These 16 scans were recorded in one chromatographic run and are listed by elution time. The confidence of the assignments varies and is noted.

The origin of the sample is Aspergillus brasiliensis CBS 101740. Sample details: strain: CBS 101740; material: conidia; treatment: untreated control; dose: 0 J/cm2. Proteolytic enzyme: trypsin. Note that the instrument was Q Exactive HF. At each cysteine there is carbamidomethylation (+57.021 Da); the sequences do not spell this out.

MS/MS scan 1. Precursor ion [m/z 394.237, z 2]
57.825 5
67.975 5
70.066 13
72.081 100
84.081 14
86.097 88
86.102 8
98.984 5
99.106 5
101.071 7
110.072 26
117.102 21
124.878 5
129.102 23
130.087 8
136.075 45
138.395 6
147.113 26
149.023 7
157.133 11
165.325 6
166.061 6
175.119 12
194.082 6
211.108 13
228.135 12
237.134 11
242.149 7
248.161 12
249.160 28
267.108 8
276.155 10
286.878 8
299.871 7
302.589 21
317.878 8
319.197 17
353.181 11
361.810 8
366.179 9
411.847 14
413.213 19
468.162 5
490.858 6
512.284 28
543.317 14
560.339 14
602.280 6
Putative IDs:
1. VQQIATK (tentative, 55%)
Fragment matches: 147.113 -> y1 | 248.161 -> y2 | 319.197 -> y3 | 560.339 -> y5 | 228.135 -> b2 | 129.102 -> y1-H2O | 130.087 -> y1-NH3 | 543.317 -> y5-NH3 | 211.108 -> b2-NH3 | 242.149 -> int(QI) | 72.081 -> V immonium | 84.081 -> K-NH3 immonium | 86.097 -> L/I immonium | 101.071 -> Q immonium

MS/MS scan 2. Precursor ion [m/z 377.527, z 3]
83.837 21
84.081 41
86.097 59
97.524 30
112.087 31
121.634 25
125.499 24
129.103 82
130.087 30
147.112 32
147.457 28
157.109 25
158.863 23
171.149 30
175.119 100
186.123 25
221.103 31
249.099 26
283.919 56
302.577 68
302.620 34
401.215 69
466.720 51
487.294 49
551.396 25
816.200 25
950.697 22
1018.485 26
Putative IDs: unidentified

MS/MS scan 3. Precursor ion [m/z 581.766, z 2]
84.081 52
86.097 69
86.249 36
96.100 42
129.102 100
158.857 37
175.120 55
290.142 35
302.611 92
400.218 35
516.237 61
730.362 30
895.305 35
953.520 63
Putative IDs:
1. TSEDLTPEDR (fair, 75%)
Fragment matches: 175.120 -> y1 | 290.142 -> y2 | 516.237 -> y4 | 730.362 -> y6 | 86.097 -> L/I immonium

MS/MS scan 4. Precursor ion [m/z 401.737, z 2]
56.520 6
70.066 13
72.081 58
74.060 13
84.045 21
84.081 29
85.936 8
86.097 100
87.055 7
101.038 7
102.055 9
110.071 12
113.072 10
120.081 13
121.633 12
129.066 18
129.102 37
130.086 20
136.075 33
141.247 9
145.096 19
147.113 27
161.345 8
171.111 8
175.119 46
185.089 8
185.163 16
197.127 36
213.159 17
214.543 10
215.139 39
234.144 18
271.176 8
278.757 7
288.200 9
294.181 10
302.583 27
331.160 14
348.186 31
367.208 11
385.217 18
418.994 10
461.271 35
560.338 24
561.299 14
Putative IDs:
1. EIVLNSK (good, 90%)
Calculated mass: 801.4596 Da | Cleavages seen: 5 of 6
Fragment matches: 147.113 -> y1 | 234.144 -> y2 | 348.186 -> y3 | 461.271 -> y4 | 560.338 -> y5 | 129.102 -> y1-H2O | 130.086 -> y1-NH3 | 331.160 -> y3-NH3 | 102.055 -> a1 | 215.139 -> a2 | 185.163 -> int(IV-CO) | 213.159 -> int(IV) | 72.081 -> V immonium | 84.045 -> E-H2O immonium | 84.081 -> K-NH3 immonium | 86.097 -> L/I immonium | 87.055 -> N immonium

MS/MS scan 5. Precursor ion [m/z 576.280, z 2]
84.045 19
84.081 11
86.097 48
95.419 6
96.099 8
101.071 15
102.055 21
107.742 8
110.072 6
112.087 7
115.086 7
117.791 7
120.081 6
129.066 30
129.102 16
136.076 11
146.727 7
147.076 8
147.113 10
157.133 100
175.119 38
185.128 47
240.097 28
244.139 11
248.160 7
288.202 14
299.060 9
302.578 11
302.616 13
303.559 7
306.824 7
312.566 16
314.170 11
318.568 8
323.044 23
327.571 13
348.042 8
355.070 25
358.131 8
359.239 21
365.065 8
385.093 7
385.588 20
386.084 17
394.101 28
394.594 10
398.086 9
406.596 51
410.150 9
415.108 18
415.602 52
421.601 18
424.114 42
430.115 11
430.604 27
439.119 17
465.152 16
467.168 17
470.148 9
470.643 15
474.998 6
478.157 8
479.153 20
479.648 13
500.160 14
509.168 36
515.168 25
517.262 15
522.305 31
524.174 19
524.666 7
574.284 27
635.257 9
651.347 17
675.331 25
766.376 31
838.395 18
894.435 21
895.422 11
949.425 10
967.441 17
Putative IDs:
1. AIEYTGPSDAK (good, 85%)
Calculated mass: 1150.5506 Da | Cleavages seen: 6 of 10
Fragment matches: 147.113 -> y1 | 517.262 -> y5 | 574.284 -> y6 | 675.331 -> y7 | 838.395 -> y8 | 967.441 -> y9 | 185.128 -> b2 | 314.170 -> b3 | 129.102 -> y1-H2O | 949.425 -> y9-H2O | 157.133 -> a2 | 84.045 -> E-H2O immonium | 84.081 -> K-NH3 immonium | 86.097 -> L/I immonium | 102.055 -> E immonium | 136.076 -> Y immonium

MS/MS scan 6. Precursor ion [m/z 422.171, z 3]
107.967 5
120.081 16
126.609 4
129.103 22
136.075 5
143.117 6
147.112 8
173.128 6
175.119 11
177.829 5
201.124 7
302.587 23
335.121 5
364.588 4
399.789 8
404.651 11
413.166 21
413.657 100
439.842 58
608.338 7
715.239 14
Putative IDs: unknown

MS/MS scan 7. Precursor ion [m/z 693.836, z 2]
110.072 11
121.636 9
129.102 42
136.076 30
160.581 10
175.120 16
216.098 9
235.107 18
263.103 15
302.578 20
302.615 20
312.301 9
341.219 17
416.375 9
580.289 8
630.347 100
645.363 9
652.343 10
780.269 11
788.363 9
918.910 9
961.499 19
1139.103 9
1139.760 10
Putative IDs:
1. DFYSQTDKQVR (good, 85%)
Calculated mass: 1385.6575 Da | Cleavages seen: 4 of 10
Fragment matches: 175.120 -> y1 | 645.363 -> y5 | 961.499 -> y8 | 263.103 -> b2 | 235.107 -> a2 | 136.076 -> Y immonium

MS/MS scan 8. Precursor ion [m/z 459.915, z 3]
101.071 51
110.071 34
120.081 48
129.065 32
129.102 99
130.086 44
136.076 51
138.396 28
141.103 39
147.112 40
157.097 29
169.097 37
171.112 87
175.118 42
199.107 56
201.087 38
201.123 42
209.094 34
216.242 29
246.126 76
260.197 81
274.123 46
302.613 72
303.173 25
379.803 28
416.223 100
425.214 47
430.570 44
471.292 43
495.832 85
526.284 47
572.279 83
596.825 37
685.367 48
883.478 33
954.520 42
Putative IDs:
1. GAPTPAGAFHPLNK (good, 90%)
Calculated mass: 1376.7201 Da | Cleavages seen: 6 of 13
Fragment matches: 147.112 -> y1 | 471.292 -> y4 | 883.478 -> y8 | 954.520 -> y9 | 526.284 -> y10++ | 129.065 -> b2 | 129.102 -> y1-H2O | 130.086 -> y1-NH3 | 101.071 -> a2 | 110.071 -> H immonium | 120.081 -> F immonium

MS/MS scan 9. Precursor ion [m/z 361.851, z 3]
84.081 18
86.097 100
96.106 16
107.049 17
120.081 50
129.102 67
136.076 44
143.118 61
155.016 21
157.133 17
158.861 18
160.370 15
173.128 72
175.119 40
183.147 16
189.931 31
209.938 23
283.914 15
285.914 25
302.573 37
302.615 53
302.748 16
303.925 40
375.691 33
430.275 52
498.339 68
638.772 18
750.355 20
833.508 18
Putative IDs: none found

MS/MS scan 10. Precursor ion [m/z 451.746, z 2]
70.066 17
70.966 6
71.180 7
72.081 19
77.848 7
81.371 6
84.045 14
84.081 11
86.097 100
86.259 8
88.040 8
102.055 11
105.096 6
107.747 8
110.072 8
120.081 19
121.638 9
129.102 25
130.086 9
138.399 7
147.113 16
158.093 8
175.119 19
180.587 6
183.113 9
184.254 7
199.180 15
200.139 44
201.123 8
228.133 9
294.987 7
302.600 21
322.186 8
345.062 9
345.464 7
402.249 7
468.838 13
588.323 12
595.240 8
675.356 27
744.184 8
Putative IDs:
1. NLSWLNR (tentative, 60%)
Fragment matches: 175.119 -> y1 | 402.249 -> y3 | 588.323 -> y4 | 675.356 -> y5 | 228.133 -> b2 | 158.093 -> y1-NH3 | 200.139 -> a2 | 86.097 -> L/I immonium

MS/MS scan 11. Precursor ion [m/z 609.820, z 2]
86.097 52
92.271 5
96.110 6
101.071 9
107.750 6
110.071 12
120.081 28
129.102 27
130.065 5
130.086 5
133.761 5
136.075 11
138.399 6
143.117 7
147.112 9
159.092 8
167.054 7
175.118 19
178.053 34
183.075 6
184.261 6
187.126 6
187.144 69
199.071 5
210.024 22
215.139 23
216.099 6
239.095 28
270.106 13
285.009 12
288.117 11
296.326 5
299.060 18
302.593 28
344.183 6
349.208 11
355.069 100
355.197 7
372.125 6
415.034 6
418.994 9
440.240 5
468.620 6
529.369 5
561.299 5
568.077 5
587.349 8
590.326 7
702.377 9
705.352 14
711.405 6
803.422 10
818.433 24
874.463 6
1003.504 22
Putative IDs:
1. ESAIIDNITSR (good, 90%)
Calculated mass: 1217.6252 Da | Cleavages seen: 5 of 10
Fragment matches: 175.118 -> y1 | 590.326 -> y5 | 705.352 -> y6 | 818.433 -> y7 | 288.117 -> b3 | 199.071 -> b2-H2O | 270.106 -> b3-H2O | 86.097 -> L/I immonium

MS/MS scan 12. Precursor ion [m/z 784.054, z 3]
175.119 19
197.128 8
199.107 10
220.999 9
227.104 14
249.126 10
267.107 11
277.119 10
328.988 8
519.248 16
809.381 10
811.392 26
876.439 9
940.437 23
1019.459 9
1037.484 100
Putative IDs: no peptide assigned

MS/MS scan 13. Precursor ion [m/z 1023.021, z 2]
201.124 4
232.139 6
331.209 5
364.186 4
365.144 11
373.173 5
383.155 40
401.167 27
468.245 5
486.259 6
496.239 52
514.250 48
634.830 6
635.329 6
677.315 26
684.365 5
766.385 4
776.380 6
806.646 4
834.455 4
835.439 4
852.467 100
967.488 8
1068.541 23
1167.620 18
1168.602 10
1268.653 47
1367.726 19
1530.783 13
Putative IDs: none found

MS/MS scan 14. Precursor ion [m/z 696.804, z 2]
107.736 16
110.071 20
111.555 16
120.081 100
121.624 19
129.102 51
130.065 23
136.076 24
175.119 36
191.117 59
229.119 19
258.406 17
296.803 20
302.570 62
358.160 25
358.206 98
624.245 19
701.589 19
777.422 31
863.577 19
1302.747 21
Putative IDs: no reliable match

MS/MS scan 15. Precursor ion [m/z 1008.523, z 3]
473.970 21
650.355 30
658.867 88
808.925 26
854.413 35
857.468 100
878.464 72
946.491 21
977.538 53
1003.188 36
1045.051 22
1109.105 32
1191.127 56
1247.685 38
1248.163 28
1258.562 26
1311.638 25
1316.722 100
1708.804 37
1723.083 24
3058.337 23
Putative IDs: none found

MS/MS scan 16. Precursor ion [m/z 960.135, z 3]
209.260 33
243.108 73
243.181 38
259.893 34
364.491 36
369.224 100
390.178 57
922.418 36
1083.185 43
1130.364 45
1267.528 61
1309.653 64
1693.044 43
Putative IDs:
1. NQFQGAVSTMYAATVATEGGQFIHPPR (tentative, 60%)
Fragment matches: 369.224 -> y3 | 1309.653 -> y12 | 243.108 -> b2 | 390.178 -> b3